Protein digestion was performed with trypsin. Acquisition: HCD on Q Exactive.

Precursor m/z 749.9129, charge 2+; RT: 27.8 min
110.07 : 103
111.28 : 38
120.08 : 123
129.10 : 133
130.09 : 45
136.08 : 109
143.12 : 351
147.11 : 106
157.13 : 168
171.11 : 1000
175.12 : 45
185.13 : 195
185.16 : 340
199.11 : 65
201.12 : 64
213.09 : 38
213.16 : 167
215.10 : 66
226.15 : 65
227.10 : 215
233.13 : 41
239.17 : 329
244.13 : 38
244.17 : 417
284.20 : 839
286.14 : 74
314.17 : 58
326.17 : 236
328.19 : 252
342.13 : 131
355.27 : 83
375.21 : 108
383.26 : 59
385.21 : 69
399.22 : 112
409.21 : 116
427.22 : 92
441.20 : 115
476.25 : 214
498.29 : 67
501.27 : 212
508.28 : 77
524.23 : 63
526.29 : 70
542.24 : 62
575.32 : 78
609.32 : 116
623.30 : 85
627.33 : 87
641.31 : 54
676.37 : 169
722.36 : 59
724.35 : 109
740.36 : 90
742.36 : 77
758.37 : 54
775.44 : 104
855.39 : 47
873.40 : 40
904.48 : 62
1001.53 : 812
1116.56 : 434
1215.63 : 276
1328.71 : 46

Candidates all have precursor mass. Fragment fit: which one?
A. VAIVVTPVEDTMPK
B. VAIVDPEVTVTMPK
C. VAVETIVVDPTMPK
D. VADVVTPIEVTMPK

B, that is, VAIVDPEVTVTMPK. Ion matches (b and y): 10 for A, 17 for B, 7 for C and 10 for D.

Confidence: 99%
Fragment annotation:
y(1)-H2O: 129.10
y(1)-NH3: 130.09
a(2): 143.12
y(1): 147.11
internal AI-CO: 157.13
b(2): 171.11
internal AI: 185.13
internal IV-CO: 185.16
internal PE-CO: 199.11
internal VT: 201.12
internal DP: 213.09
internal IV: 213.16
internal VD: 215.10
y(2)-H2O: 226.15
internal PE: 227.10
y(2): 244.17
b(3): 284.20
internal PEV: 326.17
internal IVD: 328.19
internal DPE: 342.13
a(4): 355.27
y(3): 375.21
b(4): 383.26
internal AIVD: 399.22
internal PEVT: 427.22
internal VDPE: 441.20
y(4): 476.25
b(5): 498.29
y(9)++: 501.27
internal PEVTV: 526.29
y(5): 575.32
internal PEVTVT: 627.33
y(6): 676.37
y(7): 775.44
y(8): 904.48
y(9): 1001.53
y(10): 1116.56
y(11): 1215.63
y(12): 1328.71